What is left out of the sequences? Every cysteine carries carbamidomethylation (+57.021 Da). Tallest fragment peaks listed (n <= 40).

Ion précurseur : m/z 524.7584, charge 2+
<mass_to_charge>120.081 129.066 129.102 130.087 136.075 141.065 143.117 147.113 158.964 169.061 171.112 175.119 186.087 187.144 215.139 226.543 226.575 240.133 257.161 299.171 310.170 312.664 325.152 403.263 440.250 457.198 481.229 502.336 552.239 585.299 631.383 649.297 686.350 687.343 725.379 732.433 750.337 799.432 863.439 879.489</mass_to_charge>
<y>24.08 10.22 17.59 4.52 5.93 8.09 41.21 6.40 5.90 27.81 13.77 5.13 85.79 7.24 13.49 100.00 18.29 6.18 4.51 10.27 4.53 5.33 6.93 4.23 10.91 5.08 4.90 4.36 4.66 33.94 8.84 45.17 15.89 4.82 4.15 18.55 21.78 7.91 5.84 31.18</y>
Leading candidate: GQITPGNSM(ox)K
Probability: 0.50
Not ruled out: GQLTPGNSM(ox)K (confidence 0.50)
I/L variants: identical fragment masses.
Observed mass: 1047.502 Da
Fragment annotation for the leading candidate: y1 at 147.113, y5 at 552.239, y6 at 649.297, y6^2+ at 325.152, y7 at 750.337, y8 at 863.439, b2 at 186.087, b3 at 299.171, y1-H2O at 129.102, y1-NH3 at 130.087, y6-CH4SO at 585.299, y7-CH4SO at 686.350, y8-CH4SO at 799.432, b2-NH3 at 169.061, internal-QITP at 440.250

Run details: Sample: Fomitopsis pinicola. Protease used: trypsin. MS/MS acquired on Orbitrap Exploris 480.